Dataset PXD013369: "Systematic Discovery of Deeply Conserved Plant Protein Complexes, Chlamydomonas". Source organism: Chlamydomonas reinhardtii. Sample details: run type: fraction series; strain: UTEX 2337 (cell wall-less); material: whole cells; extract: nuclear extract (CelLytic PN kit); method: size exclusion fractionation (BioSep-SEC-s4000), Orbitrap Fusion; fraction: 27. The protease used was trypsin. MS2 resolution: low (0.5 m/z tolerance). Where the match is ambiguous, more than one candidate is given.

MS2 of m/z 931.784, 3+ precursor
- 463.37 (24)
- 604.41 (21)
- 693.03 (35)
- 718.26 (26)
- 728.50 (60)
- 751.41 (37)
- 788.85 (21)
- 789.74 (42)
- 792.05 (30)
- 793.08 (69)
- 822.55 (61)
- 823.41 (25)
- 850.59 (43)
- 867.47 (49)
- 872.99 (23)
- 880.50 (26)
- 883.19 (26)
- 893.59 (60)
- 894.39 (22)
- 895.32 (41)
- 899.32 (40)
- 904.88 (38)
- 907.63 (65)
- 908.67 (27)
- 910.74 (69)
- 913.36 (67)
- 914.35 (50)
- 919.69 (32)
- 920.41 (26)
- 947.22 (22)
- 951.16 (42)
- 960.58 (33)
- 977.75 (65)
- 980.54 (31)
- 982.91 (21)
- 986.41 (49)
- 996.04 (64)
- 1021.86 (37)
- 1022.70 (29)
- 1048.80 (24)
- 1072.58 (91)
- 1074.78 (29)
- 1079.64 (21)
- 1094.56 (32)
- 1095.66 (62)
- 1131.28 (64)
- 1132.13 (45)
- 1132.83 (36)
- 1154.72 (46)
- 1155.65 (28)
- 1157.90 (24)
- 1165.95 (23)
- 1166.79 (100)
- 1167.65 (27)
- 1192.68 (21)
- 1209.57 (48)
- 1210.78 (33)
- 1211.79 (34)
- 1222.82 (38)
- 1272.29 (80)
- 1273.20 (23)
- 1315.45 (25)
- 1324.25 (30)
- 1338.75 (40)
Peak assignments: y6 604.41; y7 751.41; y8 822.55; y9 893.59; y10 980.54; y11 1094.56; y12 1209.57; y13 1338.75; y24++ 1222.82; y25++ 1272.29; b4 463.37; b13++ 693.03; b14++ 728.50; b15++ 793.08; b16++ 850.59; b17++ 907.63; b18++ 951.16; b21++ 1095.66; b22++ 1131.28; b23++ 1166.79; b26++ 1324.25; b26+++ 883.19; y12-NH3 1192.68; b26-H2O++ 1315.45; b23-H2O++ or y23-NH3++ 1157.90; y8 isotope 823.41; y9 isotope 894.39
Candidate: HLVIPHLGASTEEAEDNSAAM[+15.9949]AADTVK, confident
Mods: oxidation on M21
Elemental formula: C117H189N33O44S
Theoretical neutral mass: 2792.3287 Da
Matched intensity: 46%
Backbone bonds with an ion: 15 of 26
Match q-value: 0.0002
From protein: Phosphoglycerate dehydrogenase (CHLRE_07g344550v5, A0A2K3DKU5)
Protein positions: 366-392
Stretches of unproven order: H1-L2, P5-E13, D24-V26